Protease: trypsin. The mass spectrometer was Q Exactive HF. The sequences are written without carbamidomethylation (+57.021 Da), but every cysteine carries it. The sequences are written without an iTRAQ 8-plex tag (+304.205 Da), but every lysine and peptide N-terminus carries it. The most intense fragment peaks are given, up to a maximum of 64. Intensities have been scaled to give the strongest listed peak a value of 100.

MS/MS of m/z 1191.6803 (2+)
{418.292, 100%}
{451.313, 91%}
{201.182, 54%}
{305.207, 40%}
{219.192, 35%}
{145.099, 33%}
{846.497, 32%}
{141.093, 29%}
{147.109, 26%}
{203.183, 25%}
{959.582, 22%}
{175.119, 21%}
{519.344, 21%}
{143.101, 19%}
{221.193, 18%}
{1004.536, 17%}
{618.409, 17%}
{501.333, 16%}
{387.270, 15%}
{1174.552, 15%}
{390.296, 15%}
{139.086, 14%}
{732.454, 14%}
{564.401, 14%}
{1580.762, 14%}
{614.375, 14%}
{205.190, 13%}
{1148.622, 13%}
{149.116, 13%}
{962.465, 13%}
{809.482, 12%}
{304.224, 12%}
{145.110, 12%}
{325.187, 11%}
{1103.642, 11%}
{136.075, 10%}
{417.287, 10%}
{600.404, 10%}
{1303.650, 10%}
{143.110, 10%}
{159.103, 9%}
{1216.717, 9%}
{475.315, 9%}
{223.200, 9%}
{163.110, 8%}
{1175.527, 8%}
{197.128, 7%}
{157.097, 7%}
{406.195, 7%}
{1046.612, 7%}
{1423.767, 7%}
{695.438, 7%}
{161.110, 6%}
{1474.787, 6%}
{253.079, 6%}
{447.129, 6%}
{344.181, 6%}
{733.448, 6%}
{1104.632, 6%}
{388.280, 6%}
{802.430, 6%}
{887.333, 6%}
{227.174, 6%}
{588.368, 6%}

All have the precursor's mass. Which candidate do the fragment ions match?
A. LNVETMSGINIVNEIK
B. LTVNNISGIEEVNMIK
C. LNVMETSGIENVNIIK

Candidate B: LTVNNISGIEEVNMIK. Totals of matched b and y ions: 3 for A, 15 for B and 3 for C.

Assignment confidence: 0.99
Fragment ions:
| m/z | ion |
|---|---|
| 390.30 | a1 |
| 418.29 | b1 |
| 451.31 | y1 |
| 501.33 | b2-H2O |
| 519.34 | b2 |
| 564.40 | y2 |
| 600.40 | b3-H2O |
| 618.41 | b3 |
| 695.44 | y3 |
| 732.45 | b4 |
| 809.48 | y4 |
| 846.50 | b5 |
| 959.58 | b6 |
| 1046.61 | b7 |
| 1103.64 | b8 |
| 1148.62 | y7-H2O |
| 1216.72 | b9 |
| 1423.77 | y10 |
| 1474.79 | b11 |